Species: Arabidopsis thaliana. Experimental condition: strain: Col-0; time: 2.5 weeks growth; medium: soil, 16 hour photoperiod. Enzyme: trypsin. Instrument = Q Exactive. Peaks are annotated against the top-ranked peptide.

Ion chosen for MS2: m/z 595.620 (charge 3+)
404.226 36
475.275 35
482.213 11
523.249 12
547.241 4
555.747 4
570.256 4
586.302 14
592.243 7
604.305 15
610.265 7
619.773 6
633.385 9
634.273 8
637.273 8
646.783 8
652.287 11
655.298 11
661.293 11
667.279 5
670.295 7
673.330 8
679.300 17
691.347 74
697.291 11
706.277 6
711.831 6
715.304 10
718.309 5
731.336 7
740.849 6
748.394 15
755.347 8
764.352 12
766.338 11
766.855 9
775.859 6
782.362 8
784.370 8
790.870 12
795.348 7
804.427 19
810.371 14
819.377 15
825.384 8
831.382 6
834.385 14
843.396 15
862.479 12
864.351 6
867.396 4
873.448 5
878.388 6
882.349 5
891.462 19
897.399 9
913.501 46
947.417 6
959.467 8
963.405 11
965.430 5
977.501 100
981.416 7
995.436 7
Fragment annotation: 404.226: y3 | 475.275: y4 | 604.305: y5 | 691.347: y6 | 804.427: y7 | 891.462: y8 | 679.300: y12²⁺ | 764.352: y14²⁺ | 843.396: y16²⁺ | 652.287: b7 | 766.338: b8 | 981.416: b10 | 586.302: y5-H2O | 673.330: y6-H2O | 873.448: y8-H2O | 670.295: y12-H2O²⁺ | 755.347: y14-H2O²⁺ | 790.870: y15-H2O²⁺ | 834.385: y16-H2O²⁺ | 634.273: b7-H2O | 963.405: b10-H2O
Best match: VSAGLAENQSLSEAWAK plus an aluminium ion in place of three protons (+23.958 Da), site not determined
Confidence: probable, 90%
Source protein: Photosystem II CP47 reaction center protein (psbB, P56777) | Residues: 288-304 | Organism: Arabidopsis thaliana | Neutral mass: 1783.838 Da